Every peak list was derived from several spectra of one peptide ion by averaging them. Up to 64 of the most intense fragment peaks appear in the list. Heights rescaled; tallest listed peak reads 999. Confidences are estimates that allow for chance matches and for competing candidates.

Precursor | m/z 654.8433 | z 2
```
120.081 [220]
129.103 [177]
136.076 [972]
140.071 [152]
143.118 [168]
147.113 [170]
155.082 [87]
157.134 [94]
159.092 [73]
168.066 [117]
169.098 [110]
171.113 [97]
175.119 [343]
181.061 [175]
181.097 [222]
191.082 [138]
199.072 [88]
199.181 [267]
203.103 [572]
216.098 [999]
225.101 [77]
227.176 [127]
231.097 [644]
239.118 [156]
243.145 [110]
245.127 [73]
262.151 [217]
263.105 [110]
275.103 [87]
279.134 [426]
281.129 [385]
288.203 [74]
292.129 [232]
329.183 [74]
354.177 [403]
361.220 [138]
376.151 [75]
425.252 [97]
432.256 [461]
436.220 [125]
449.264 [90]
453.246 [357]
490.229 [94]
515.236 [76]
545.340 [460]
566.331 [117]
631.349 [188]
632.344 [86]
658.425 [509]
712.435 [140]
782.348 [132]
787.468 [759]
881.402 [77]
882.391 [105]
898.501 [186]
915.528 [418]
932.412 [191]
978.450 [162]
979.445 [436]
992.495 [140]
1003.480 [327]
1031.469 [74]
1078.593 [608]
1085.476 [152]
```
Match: TEYQELLAVSR
Estimated probability: 0.99
Mods: none | Chemical formula: C57H93N15O20 | Cleavages seen: 9 of 10
Explained peaks: 136.076 (Y immonium) | 143.118 (int. AV-CO) | 171.113 (int. AV) | 175.119 (y1+) | 199.181 (int. LL-CO) | 203.103 (a2+) | 227.176 (int. LL) | 231.097 (b2+) | 245.127 (y2-NH3+) | 262.151 (y2+) | 292.129 (int. YQ) | 361.220 (y3+) | 376.151 (b3-H2O+) | 432.256 (y4+) | 449.264 (y8-H2O++) | 545.340 (y5+) | 658.425 (y6+) | 787.468 (y7+) | 898.501 (y8-NH3+) | 915.528 (y8+) | 1078.593 (y9+)

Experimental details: Sample organism: Escherichia coli. The experiment used HCD for fragmentation.